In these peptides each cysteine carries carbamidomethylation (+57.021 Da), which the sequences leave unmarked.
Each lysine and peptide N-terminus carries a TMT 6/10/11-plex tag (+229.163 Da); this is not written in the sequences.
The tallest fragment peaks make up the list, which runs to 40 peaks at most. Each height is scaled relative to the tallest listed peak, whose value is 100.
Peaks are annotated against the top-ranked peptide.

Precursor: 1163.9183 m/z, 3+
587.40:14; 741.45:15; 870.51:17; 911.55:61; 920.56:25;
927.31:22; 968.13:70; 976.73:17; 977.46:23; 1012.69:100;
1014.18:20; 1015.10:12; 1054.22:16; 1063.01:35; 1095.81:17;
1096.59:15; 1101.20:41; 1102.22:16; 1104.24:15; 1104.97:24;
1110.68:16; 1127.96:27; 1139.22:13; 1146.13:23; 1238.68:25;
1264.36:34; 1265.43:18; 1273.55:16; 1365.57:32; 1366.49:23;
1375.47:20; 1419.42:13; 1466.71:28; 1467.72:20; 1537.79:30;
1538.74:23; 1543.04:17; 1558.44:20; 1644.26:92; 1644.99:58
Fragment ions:
- 741.45: y4
- 927.31: y6 +GE
- 1014.18: y7 +S
- 1101.20: y8 +S
- 1264.36: y9 +Y
- 1365.57: y10 +T
- 1466.71: y11 +T
- 1537.79: y12 +A
- 587.40: b1 +K
- 977.46: b12 2+
- 1012.69: b13 2+ +A
- 1063.01: b14 2+ +T
- 1238.68: b17 2+ +TYS
- 1375.47: b20 2+ +SGE
- 968.13: b12-H2O 2+
- 870.51: b3 or y5
- 1104.97: b15-NH3 2+ or b15-H2O 2+
- 1273.55: b18-NH3 2+ or b18-H2O 2+
- 1015.10: y7 M+1
- 1102.22: y8 M+1
- 1265.43: y9 M+1
- 1366.49: y10 M+1
- 1467.72: y11 M+1
- 1538.74: y12 M+1
Sequence: KPWYLEECSSTLATTYSSGESYDK
Confidence in the match: 90%
PTMs: only the fixed ones
Formula: C147[13C]12H240N31[15N]3O51S
Theoretical neutral mass: 3488.7266 Da
Precursor mass error: +1.9 ppm
Bond coverage: 9 of 23
Protein match: Proprotein convertase subtilisin/kexin type 5 (PCSK5, Q92824)
Position in protein: 344-367

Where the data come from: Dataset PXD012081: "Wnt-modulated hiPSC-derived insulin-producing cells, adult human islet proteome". Source organism: Homo sapiens. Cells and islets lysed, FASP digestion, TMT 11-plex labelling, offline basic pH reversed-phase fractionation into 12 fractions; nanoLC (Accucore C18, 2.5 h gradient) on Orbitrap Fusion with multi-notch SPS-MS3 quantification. The sample: run type: fraction series; material: hiPSC-derived pancreatic endocrine cells and adult pancreatic islets (mixed in TMT pool); extract: basic pH reversed-phase peptide fraction. Proteins were cut into peptides with trypsin. The mass spectrometer used was Orbitrap Fusion, with CID as the fragmentation method. Fragments were measured at unit resolution, so match them within 0.5 m/z.